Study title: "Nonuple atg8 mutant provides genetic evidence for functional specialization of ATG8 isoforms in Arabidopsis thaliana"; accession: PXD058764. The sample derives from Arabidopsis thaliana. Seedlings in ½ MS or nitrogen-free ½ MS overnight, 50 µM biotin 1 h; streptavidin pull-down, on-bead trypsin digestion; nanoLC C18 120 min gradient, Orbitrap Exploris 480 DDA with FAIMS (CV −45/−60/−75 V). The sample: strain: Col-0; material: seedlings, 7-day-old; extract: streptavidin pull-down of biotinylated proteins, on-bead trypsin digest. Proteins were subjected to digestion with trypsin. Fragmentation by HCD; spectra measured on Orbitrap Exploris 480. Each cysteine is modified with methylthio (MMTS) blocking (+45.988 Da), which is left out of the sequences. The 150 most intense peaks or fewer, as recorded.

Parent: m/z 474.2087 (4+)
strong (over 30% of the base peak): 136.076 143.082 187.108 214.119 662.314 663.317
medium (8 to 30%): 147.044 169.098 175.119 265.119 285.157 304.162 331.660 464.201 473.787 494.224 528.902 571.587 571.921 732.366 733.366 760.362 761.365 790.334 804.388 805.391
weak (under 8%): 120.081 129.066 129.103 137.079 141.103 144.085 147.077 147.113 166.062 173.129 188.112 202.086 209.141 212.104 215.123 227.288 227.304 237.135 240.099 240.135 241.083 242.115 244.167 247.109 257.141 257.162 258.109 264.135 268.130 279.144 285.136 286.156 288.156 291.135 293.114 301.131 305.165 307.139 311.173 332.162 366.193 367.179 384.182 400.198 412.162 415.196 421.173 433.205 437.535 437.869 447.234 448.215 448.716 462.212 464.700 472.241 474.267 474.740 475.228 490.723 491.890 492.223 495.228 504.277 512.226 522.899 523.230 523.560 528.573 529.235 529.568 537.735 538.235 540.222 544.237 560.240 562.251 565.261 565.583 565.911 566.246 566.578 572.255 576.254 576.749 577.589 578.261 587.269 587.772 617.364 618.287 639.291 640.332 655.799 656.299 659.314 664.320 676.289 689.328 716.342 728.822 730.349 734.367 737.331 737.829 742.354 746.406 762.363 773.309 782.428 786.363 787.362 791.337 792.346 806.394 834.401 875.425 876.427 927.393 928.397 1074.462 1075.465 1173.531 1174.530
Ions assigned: 136.08 = imm. Y, 790.33 = y7, 464.20 = y8^2+, 304.16 = y2, 265.12 = a2, 175.12 = y1, 791.34 = y7 M+1, 655.80 = y11^2+, 433.21 = y3, 1074.46 = y9, 737.33 = y12^2+, 587.27 = y10^2+, 137.08 = imm. Y M+1, 927.39 = y8, 437.54 = y11^3+, 562.25 = y4, 656.30 = y11^2+ M+1, 537.74 = y9^2+, 587.77 = y10^2+ M+1, 773.31 = y7-17, 1075.47 = y9 M+1, 676.29 = y5, 437.87 = y11^3+ M+1, 737.83 = y12^2+ M+1, 544.24 = y4-18, 400.20 = int YHV, 538.24 = y9^2+ M+1, 120.08 = imm. F, 464.70 = y8^2+ M+1, 1173.53 = y10, 293.11 = b2, 928.40 = y8 M+1, 491.89 = y12^3+, 577.59 = y14^3+, 492.22 = y12^3+ M+1, 578.26 = y10-18^2+, 421.17 = b3, 728.82 = y12-17^2+, 305.17 = y2 M+1, 1174.53 = y10 M+1, 792.35 = y7 M+2, 415.20 = y3-18
Match: YEQYHVFHGGNEEER (prob. 0.99)
Mods: none
Calculated mass: 1892.8078 Da
Mass error: -1.1 ppm
Bonds covered: 13 of 14
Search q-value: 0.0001
Stretches of unproven order: none